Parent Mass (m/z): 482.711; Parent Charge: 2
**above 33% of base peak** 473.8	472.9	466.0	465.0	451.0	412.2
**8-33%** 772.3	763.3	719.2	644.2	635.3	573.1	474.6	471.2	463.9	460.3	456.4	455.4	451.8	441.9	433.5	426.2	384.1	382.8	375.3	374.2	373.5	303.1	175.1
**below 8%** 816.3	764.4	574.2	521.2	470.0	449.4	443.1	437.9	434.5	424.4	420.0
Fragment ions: 175.1 -> y1, 303.1 -> y2, 374.2 -> y3, 521.2 -> y4, 635.3 -> y5, 382.8 -> y6^2, 426.2 -> b4-H2O, 573.1 -> b5-H2O, 644.2 -> b6-H2O, 772.3 -> b7-H2O, 473.8 -> precursor-H2O^2, 375.3 -> y3 13C
Best candidate: EAENM(ox)AQR - very strong
PTMs: oxidation on M5; Intensity explained: 34%; Taxon: Homo sapiens; Neutral mass: 963.407 Da

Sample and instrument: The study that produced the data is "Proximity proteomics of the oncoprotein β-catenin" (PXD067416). Sample organism: Homo sapiens. Sample details: strain: HEK293T; material: cells, streptavidin pull-down of biotinylated proteins; genotype: BioID-CTNNB1 fusion, transient; treatment: biotin; dose: 50 µM biotin; time: 18 h biotin labelling; medium: DMEM with 10% fetal bovine serum. Peptides were produced with trypsin as the protease. The mass spectrometer used was LTQ Orbitrap Velos, with CID as the fragmentation method. Low-resolution MS/MS; allow 0.5 m/z on fragment masses.